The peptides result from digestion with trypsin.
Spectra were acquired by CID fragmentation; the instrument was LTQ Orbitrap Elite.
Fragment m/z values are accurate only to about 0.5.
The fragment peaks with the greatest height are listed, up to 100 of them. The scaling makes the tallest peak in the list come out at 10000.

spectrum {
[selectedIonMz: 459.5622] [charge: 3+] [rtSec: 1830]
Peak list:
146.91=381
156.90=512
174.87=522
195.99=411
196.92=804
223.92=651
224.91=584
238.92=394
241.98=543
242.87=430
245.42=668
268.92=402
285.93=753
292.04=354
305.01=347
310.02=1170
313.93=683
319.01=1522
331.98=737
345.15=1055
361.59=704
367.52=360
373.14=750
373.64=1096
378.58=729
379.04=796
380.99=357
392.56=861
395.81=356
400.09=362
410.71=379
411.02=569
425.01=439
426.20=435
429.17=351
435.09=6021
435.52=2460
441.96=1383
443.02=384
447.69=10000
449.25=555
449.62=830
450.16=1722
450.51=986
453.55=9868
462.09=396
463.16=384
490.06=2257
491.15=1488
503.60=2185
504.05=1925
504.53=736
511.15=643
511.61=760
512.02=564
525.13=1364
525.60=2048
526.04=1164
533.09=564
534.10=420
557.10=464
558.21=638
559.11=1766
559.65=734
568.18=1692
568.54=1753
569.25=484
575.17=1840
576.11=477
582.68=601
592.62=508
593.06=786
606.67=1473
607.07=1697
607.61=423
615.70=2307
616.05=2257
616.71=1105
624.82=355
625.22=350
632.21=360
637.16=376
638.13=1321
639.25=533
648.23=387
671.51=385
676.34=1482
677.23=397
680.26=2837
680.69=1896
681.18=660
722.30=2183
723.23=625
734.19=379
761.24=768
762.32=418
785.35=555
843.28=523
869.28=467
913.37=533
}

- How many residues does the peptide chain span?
  10 residues.

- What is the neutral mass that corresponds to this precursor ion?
  A neutral mass of 1375.665 Da follows from (m/z − 1.00728) × 3.

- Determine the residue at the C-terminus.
  Lysine, K.

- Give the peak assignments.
  y2+ (310.02), y6++ (435.09), p-H2O+++ (453.55), y7++ (503.60), y8++ (568.54), y4+ (575.17), y4+ M+1 (576.11), b9++ or y9-H2O++ (616.05), y5+ (722.30), y5+ M+1 (723.23)

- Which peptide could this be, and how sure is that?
  QIEHFFQHYK - 99%